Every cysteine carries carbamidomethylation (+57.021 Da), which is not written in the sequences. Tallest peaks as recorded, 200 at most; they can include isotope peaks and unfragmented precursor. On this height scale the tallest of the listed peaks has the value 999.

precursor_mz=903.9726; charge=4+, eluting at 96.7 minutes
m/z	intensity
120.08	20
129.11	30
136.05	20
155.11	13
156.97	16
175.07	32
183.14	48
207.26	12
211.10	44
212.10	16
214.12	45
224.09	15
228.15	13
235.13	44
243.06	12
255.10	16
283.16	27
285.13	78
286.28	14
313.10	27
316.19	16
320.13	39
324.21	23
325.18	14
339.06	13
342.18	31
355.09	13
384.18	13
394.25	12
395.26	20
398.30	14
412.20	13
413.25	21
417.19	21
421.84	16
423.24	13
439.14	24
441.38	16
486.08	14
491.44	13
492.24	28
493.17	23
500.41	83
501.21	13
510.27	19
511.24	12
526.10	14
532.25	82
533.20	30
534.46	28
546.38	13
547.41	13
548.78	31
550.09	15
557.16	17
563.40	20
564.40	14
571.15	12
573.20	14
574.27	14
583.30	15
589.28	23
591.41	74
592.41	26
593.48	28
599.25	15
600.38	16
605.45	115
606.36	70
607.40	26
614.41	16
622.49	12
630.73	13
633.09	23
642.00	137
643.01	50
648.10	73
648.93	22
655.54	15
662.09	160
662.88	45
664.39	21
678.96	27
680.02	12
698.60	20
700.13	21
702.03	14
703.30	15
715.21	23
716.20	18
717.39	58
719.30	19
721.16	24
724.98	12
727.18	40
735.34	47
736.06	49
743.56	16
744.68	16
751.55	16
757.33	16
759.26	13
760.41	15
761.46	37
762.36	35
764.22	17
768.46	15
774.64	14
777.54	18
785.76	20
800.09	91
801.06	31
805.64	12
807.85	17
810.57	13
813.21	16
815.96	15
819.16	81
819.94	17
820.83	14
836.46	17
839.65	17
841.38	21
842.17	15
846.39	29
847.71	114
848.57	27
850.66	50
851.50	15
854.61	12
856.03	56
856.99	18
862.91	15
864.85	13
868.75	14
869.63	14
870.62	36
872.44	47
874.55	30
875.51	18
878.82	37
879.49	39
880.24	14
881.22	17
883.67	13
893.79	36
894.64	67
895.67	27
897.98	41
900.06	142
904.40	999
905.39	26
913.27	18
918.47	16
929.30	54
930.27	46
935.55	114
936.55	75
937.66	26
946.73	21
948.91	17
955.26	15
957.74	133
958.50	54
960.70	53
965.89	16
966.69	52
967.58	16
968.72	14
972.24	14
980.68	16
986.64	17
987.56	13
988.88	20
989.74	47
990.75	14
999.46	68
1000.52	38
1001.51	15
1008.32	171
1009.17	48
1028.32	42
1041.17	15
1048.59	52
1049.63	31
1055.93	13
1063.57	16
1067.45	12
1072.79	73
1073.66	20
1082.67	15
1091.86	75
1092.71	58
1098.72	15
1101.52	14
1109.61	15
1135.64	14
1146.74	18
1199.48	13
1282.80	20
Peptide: RYPDGKPGGAPILFETGYGPSGLPHIGTFNEVLR (99%)
Mods: none | Monoisotopic mass: 3611.8525 Da | Intensity explained: 29% | Backbone bonds with an ion: 19 of 33 | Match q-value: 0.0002 | Precursor neutral mass: 3611.861 Da | Order not shown by the fragments: R1-Y2, P7-A10, P11-I12, P20-L23, P24-H25, G27-T28, F29-L33
What each peak is: [(120.08, "immonium F"), (129.11, "a(1)"), (136.05, "immonium Y"), (175.07, "y(1)"), (320.13, "b(2)"), (417.19, "b(3)"), (500.41, "b(10)++"), (532.25, "b(4)"), (533.20, "b(4) isotope"), (589.28, "b(5)"), (605.45, "b(12)++"), (642.00, "y(11)++"), (662.09, "b(13)++"), (717.39, "b(6)"), (777.54, "y(6)"), (800.09, "b(15)++"), (819.16, "y(15)++"), (847.71, "y(16)++"), (856.03, "b(25)+++"), (929.30, "y(17)++"), (935.55, "y(8)"), (936.55, "y(8) isotope"), (957.74, "y(18)++"), (960.70, "b(18)++"), (999.46, "b(10)"), (1000.52, "b(10) isotope"), (1008.32, "y(19)++"), (1048.59, "y(9)"), (1049.63, "y(9) isotope"), (1072.79, "y(20)++"), (1282.80, "y(11)")]

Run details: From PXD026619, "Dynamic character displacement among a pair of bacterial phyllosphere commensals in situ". The study covers Rhizobium sp. Leaf68 and Sphingomonas sp. Leaf257. Protease used: trypsin. Precursors were fragmented using HCD; instrument: Orbitrap Fusion. The fragment scans are low resolution (about ±0.5 m/z).